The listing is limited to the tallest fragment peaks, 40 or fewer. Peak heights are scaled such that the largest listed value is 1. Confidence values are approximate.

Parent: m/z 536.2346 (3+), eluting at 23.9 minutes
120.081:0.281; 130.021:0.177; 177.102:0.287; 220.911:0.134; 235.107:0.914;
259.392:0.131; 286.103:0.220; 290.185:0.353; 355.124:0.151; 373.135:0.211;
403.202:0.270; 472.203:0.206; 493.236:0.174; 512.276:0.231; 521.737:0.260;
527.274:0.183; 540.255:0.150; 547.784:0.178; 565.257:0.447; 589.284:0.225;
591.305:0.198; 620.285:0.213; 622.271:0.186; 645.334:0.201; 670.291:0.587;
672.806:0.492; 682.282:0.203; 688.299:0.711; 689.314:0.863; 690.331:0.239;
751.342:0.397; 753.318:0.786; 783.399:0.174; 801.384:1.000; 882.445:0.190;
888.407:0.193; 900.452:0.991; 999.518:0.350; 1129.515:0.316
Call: DFSQSGPHC[Carbamidomethyl]SESIR
Confidence in the match: firm, 99%
Intensity explained: 29%
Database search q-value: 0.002
From protein: Lysosomal Pro-X carboxypeptidase (Prcp, D4AA31)
Residues: 222-235
Species: Rattus norvegicus
Observed mass: 1605.682 Da
Order not shown by the fragments: D1-F2, S3-Q4, S10-R14
Assigned peaks:
235.107  a2
672.806  y12 2+
565.257  y10 2+
751.342  y6
1129.515  y10
120.081  Imm-F
521.737  y9 2+
620.285  y11-H2O 2+
591.305  y5
888.407  y7
493.236  y8 2+

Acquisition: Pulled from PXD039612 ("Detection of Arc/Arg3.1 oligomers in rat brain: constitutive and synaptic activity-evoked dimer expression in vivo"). Biological source: Rattus norvegicus. Protein digestion was performed with trypsin. Which instrument and fragmentation? Orbitrap Exploris 480 and HCD.